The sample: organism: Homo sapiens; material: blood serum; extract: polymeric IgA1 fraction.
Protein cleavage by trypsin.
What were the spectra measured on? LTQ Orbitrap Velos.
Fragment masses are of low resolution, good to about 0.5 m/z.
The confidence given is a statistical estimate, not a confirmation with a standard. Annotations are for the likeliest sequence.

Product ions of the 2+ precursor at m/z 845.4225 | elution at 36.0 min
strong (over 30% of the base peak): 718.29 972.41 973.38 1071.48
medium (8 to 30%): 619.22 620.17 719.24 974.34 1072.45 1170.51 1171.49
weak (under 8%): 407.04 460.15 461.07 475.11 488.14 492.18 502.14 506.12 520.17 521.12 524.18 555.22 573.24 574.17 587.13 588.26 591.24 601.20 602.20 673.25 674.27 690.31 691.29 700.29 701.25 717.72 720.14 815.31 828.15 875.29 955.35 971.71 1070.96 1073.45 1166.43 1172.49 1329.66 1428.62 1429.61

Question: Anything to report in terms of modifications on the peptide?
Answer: Negative.

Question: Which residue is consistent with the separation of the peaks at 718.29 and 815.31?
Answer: Observed difference: 97.02. Matching residue: proline (P). Residue mass: 97.05.

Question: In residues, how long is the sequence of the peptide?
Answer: The peptide is 15 residues long.

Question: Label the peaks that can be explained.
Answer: 520.17 (b5), 521.12 (b5 iso1), 524.18 (y4), 601.20 (b6-H2O), 602.20 (b6-H2O iso1), 619.22 (b6), 620.17 (b6 iso1), 690.31 (a7), 700.29 (b7-H2O), 701.25 (b7-H2O iso1), 718.29 (b7), 719.24 (b7 iso1), 815.31 (b8), 972.41 (y8), 973.38 (y8 iso1), 1071.48 (y9), 1072.45 (y9 iso1), 1170.51 (y10), 1171.49 (y10 iso1), 1428.62 (b13)

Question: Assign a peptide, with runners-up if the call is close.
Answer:
1. GAYDLVVPSTYYVDK, 0.99

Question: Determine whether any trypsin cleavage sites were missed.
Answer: None present.

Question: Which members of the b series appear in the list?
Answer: b5, b6, b7, b8 and b13.

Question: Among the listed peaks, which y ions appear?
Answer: y4, y8, y9 and y10.

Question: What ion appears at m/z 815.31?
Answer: mz=815.31; ion=b8; description=the first 8 residues (GAYDLVVP), charge 1+